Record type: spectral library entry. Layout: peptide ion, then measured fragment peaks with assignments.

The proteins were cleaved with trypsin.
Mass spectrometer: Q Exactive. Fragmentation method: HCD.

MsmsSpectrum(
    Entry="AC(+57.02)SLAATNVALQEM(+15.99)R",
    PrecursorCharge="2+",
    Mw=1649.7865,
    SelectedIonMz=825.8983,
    ions=[(129.102, 9), (136.075, 16), (175.118, 24, "y1"), (197.127, 13), (201.122, 11, "internal SL"), (204.079, 11, "a2"), (210.086, 13), (211.142, 11), (215.047, 15), (228.097, 31), (232.074, 40, "b2"), (249.158, 13), (272.158, 15, "internal SLA"), (301.094, 44, "b3-H2O"), (319.105, 49, "b3"), (322.153, 15, "y2"), (325.185, 13), (343.195, 10, "internal SLAA"), (386.183, 10), (396.222, 12), (404.194, 10, "a4"), (411.257, 10), (414.179, 33, "b4-H2O"), (415.217, 82), (432.189, 23, "b4"), (440.197, 10), (451.194, 27, "y3"), (458.205, 13), (475.231, 13, "a5"), (485.217, 19, "b5-H2O"), (503.226, 26, "b5"), (574.264, 14, "b6"), (579.251, 46, "y4"), (625.352, 58), (628.343, 12), (657.297, 10, "b7-H2O"), (692.337, 42, "y5"), (699.378, 25, "y6-CH4SO"), (763.373, 88, "y6"), (772.870, 18), (773.370, 19), (798.440, 9, "y7-CH4SO"), (817.391, 14, "p-NH3(2+)"), (862.441, 35, "y7"), (881.370, 12), (882.365, 18), (888.419, 18, "b9"), (912.486, 22, "y8-CH4SO"), (976.482, 59, "y8"), (1013.532, 34, "y9-CH4SO"), (1066.513, 11), (1077.530, 94, "y9"), (1084.569, 43, "y10-CH4SO"), (1130.555, 11, "y10-H2O"), (1131.542, 14, "y10-NH3"), (1148.567, 100, "y10"), (1155.612, 35, "y11-CH4SO"), (1156.639, 13), (1202.599, 10), (1219.603, 82, "y11"), (1332.686, 13, "y12"), (1355.727, 11, "y13-CH4SO"), (1373.544, 11), (1419.712, 28, "y13")]
)
Assignment confidence: firm

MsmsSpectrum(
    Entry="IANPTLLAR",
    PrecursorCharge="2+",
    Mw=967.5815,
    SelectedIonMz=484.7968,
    ions=[(70.066, 24, "immonium P"), (72.081, 25), (84.045, 4), (84.081, 4), (86.097, 100, "immonium L/I"), (87.056, 12, "immonium N"), (96.773, 5), (101.071, 4), (102.055, 3), (110.071, 4), (113.070, 3), (115.086, 4), (117.065, 3), (120.080, 6), (129.102, 14), (136.075, 5), (143.081, 6), (143.117, 4), (147.112, 3), (157.133, 15, "a2"), (159.091, 4), (171.112, 3), (175.118, 11, "y1"), (179.047, 7), (183.148, 3), (185.127, 23, "b2"), (186.086, 4, "internal AN"), (197.128, 4), (199.180, 23, "internal LL-CO"), (201.122, 4), (212.101, 3, "internal NP"), (227.174, 10, "internal LL"), (230.149, 5), (242.148, 3), (246.154, 5, "y2"), (272.170, 19), (276.154, 3), (299.170, 10, "b3"), (335.714, 16, "y6(2+)"), (339.237, 3), (359.237, 4, "y3"), (375.709, 11), (384.223, 3, "y7-NH3(2+)"), (392.734, 3, "y7(2+)"), (472.323, 5, "y4"), (475.276, 4), (482.306, 7), (543.321, 7), (557.324, 4), (573.366, 6, "y5"), (581.280, 6), (614.359, 8), (628.334, 3), (667.332, 3), (669.396, 3), (670.420, 40, "y6"), (711.371, 3), (727.432, 7), (743.399, 19), (744.392, 5), (784.464, 16, "y7"), (785.457, 5), (855.492, 8, "y8"), (866.466, 6)]
)
Assignment confidence: firm

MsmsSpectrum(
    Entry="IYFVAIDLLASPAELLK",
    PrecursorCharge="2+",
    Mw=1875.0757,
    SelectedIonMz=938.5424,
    ions=[(130.086, 5, "y1-NH3"), (136.075, 13, "immonium Y"), (147.112, 9, "y1"), (219.148, 11, "internal FV-CO"), (247.143, 10, "internal FV"), (249.158, 32, "a2"), (254.148, 5), (260.195, 9, "y2"), (277.153, 69, "b2"), (283.142, 5, "internal YF-CO"), (284.195, 6, "internal VAI"), (298.138, 7, "internal PAE"), (300.154, 4, "internal AID"), (311.138, 11, "internal YF"), (318.180, 14, "internal FVA"), (342.200, 6, "internal IDL"), (348.190, 6), (373.279, 14, "y3"), (379.200, 9), (385.169, 5, "internal SPAE"), (399.223, 5, "internal VAID"), (410.205, 17, "internal YFV"), (411.220, 14, "internal PAEL"), (413.238, 10, "internal AIDL"), (424.221, 59, "b3"), (431.263, 12, "internal FVAI"), (481.242, 34, "internal YFVA"), (495.256, 8), (495.297, 6, "a4"), (498.255, 7), (502.321, 7, "y4"), (523.290, 18, "b4"), (524.301, 11), (526.321, 9), (546.289, 7), (549.304, 9), (566.330, 16, "a5"), (569.289, 7), (594.325, 39, "b5"), (608.341, 6), (611.337, 6), (659.373, 5), (662.388, 6), (664.359, 5), (670.410, 65, "y6"), (682.374, 9), (707.410, 13, "b6"), (709.348, 9), (757.441, 95, "y7"), (772.458, 5), (795.456, 5), (822.434, 29, "b7"), (828.478, 100, "y8"), (836.450, 6), (935.519, 21, "b8"), (941.561, 60, "y9"), (1006.555, 5), (1048.598, 6, "b9"), (1054.645, 32, "y10"), (1169.671, 76, "y11"), (1282.756, 47, "y12"), (1353.792, 51, "y13"), (1452.859, 14, "y14"), (1599.922, 7, "y15")]
)
Assignment confidence: firm